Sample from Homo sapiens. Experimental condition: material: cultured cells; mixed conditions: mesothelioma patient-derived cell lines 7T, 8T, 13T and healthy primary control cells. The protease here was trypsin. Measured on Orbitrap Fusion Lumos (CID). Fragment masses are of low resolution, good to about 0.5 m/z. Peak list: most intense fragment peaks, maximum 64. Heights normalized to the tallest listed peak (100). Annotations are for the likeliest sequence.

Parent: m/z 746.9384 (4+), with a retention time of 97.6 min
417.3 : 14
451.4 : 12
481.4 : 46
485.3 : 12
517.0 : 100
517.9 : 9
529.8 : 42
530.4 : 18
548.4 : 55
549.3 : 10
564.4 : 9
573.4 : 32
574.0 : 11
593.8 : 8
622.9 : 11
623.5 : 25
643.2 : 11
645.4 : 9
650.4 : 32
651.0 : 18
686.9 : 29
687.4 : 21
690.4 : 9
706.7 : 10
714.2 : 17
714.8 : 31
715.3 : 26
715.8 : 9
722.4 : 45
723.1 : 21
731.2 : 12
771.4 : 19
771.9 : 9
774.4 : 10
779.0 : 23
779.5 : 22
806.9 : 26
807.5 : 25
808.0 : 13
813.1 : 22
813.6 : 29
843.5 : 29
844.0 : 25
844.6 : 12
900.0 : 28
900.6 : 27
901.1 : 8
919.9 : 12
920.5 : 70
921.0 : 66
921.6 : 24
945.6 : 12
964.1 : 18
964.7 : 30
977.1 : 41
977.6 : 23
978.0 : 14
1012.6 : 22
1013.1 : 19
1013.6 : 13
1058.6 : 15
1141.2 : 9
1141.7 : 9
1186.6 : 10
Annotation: 451.4 [y(1)] | 548.4 [y(2)] | 481.4 [y(5)²⁺] | 517.0 [y(6)²⁺] | 573.4 [y(7)²⁺] | 722.4 [y(10)²⁺] | 779.0 [y(11)²⁺] | 843.5 [y(12)²⁺] | 900.0 [y(13)²⁺] | 964.1 [y(14)²⁺] | 774.4 [b(4)] | 945.6 [b(6)] | 1058.6 [b(7)] | 529.8 [b(7)²⁺] | 1186.6 [b(8)] | 650.4 [b(9)²⁺] | 714.8 [b(10)²⁺] | 771.4 [b(11)²⁺] | 806.9 [b(12)²⁺] | 920.5 [b(14)²⁺] | 977.1 [b(15)²⁺] | 1012.6 [b(16)²⁺] | 1141.2 [b(18)²⁺] | 549.3 [y(2)+i]
Possible peptides: {"(tmtpro)-LQLN(deam)GNLQLELAQVLAQERPK(tmtpro)": "high, 95%"}
Mods: a TMTpro tag on the N-terminus, deamidation on N4 and a TMTpro tag on K21; Theoretical neutral mass: 2983.7316 Da; Precursor error: -2.4 ppm; Share of listed intensity explained: 51%; Bond coverage: 14 of 20; Protein match: Fatty acid synthase (FASN, P49327); Position in protein: 1188-1208; Organism: Homo sapiens